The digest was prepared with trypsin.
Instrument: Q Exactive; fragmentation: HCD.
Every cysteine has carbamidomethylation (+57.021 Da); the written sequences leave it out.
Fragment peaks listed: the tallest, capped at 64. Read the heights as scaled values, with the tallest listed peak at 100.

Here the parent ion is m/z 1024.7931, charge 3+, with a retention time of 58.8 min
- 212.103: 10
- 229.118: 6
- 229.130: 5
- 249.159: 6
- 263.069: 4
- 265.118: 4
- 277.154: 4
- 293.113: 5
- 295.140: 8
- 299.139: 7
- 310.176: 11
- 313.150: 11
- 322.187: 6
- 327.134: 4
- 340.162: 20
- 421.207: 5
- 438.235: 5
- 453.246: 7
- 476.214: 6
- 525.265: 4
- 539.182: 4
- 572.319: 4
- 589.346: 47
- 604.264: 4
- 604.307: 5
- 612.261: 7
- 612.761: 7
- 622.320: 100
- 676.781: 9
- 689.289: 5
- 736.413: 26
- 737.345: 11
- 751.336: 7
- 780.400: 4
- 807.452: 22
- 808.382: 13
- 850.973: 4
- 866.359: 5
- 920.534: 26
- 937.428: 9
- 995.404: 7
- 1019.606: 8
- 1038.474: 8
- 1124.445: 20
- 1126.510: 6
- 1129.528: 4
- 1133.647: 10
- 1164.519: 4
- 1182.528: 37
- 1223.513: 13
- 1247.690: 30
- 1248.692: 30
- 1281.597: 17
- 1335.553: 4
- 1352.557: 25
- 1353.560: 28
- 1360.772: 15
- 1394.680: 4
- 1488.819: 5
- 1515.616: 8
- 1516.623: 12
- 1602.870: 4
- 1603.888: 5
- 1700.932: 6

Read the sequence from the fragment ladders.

The neutral mass of the precursor (m/z 1024.7931, 3+) is 3071.357 Da.

In the y series, reading runs from the C-terminus and begins at water plus a proton (19.018):
y2 310.176: +291.158 = a gap that may be K + Y (this step gives no order)
y3 438.235: +128.059 = Q
y4 525.265: +87.030 = S
y5 622.320: +97.055 = P
y6 737.345: +115.025 = D
y7 808.382: +71.037 = A
y8 937.428: +129.046 = E
y9 1038.474: +101.046 = T
y11 1182.528: +144.054 = a gap that may be G + S (this step gives no order)
y12 1281.597: +99.069 = V
y13 1394.680: +113.083 = L/I
Gap between the last y ion and the whole peptide (MH+): 1677.68 = residues not identified by this step

The b ladder begins at 1.007 (a proton) and is read from the N-terminus:
b 604.264: +603.257 = residues not identified by this step
b 751.336: +147.072 = F
b 866.359: +115.023 = D
b 995.404: +129.045 = E
b 1124.445: +129.041 = E
b 1223.513: +99.068 = V
b 1352.557: +129.044 = E
b 1515.616: +163.059 = Y

Given the precursor mass, the b ion at 1515.616 and the y ion at 1394.680 break bonds that are 163.08 apart: Y

Sequence with mass gaps: <gap 603.257>FDEEVEYYLV<gap 144.054>TEADPSQ<gap 291.158>. Each L may be isoleucine.

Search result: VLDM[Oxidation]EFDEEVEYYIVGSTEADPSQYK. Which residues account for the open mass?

VLDM[Oxidation]E accounts for the 603.257 gap (calc. 603.257).
GS accounts for the 144.054 gap (calc. 144.053).
YK accounts for the 291.158 gap (calc. 291.158).
Total: 3071.348 Da calculated, 3071.357 Da from the precursor.

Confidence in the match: 99%
Peak labels: 310.176: y2 | 438.235: y3 | 525.265: y4 | 622.320: y5 | 737.345: y6 | 808.382: y7 | 937.428: y8 | 1038.474: y9 | 1182.528: y11 | 1281.597: y12 | 1394.680: y13 | 604.264: b5 | 751.336: b6 | 866.359: b7 | 995.404: b8 | 1124.445: b9 | 1223.513: b10 | 1352.557: b11 | 1515.616: b12 | 421.207: y3-NH3 | 604.307: y5-H2O | 1164.519: y11-H2O | 229.118: internal LD | 249.159: internal YI-CO | 263.069: internal DM[Oxidation] | 265.118: internal EY-CO | 277.154: internal YI | 293.113: internal EY | 295.140: internal PSQ-H2O | 299.139: internal YY-CO | 313.150: internal PSQ | 327.134: internal YY | 476.214: internal PSQY | 539.182: internal DM[Oxidation]EF | 1353.560: b11 isotope | 1516.623: b12 isotope
Probable second peptide in the scan: SDFPNQINNVLAFPGIFR (2+), giving 322.187: y2 | 589.346: y5 | 689.289: b6 | 736.413: y6 | 807.452: y7 | 920.534: y8 | 1019.606: y9 | 1129.528: b10 | 1133.647: y10 | 1247.690: y11 | 1360.772: y12 | 1602.870: y14